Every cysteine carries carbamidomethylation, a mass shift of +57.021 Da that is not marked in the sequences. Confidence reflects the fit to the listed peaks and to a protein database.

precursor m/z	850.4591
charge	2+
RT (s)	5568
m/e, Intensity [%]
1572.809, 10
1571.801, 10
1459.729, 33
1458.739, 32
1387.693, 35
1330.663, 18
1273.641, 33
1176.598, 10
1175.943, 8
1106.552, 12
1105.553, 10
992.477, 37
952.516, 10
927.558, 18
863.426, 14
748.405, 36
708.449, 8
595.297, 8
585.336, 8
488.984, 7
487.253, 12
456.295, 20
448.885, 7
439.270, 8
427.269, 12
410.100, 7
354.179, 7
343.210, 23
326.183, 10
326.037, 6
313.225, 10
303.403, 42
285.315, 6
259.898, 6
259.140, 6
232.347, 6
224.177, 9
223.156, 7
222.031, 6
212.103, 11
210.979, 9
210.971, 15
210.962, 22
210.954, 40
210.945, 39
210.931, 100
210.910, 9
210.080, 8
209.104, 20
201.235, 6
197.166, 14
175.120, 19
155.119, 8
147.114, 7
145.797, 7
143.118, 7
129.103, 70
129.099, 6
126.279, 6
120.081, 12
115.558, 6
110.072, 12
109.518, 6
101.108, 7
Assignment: KLAGGPAIEDYELPAR, probability 0.99
Mods: none | Precursor error: +5.6 ppm | Explained intensity: 40% | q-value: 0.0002 | Residues whose order the peaks leave open: P14-A15
Explained peaks: 175.120 is y1; 343.210 is y3; 456.295 is y4; 585.336 is y5; 748.405 is y6; 863.426 is y7; 992.477 is y8; 1105.553 is y9; 1176.598 is y10; 1273.641 is y11; 1330.663 is y12; 1387.693 is y13; 1458.739 is y14; 1571.801 is y15; 313.225 is b3; 427.269 is b5; 708.449 is b8; 952.516 is b10; 326.183 is y3-NH3; 439.270 is y4-NH3; 224.177 is b2-H2O; 101.108 is a1; 212.103 is GGP internal; 1106.552 is y9+i; 1572.809 is y15+i

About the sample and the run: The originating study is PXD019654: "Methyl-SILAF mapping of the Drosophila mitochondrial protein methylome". The sample derives from Drosophila melanogaster. enzyme=trypsin. Tandem mass spectra were obtained by HCD.